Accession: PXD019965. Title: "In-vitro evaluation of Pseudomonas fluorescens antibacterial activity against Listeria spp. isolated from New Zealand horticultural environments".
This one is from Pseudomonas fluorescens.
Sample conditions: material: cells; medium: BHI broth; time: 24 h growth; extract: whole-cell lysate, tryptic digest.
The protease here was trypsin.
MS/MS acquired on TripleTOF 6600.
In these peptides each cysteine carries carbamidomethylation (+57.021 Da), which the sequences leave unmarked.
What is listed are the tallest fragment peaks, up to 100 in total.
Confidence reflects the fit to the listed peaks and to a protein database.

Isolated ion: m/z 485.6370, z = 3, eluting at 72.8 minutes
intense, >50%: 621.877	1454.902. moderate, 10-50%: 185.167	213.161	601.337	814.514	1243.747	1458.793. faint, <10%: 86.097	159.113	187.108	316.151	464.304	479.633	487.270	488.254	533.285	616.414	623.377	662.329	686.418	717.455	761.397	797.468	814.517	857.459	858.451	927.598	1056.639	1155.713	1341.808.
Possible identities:
1. LVSVELPTTIVRK: secure
Modifications: none
Monoisotopic mass: 1453.8868 Da
Share of listed intensity explained: 71%
Protein match: Elongation factor P (efp, C3K6L0)
Residues: 122-134
Neutral mass: 1453.889 Da
Peak labels:
86.10  Imm-L/I
159.11  int. VS-CO
185.17  a2
187.11  int. VS
213.16  b2
316.15  int. SVE
464.30  y8 2+
479.63  parent-H2O 3+
616.41  y5
621.88  y11 2+
623.38  b6-H2O
717.46  y6
814.51  y7
927.60  y8
1056.64  y9
1155.71  y10
1341.81  y12
1454.90  parent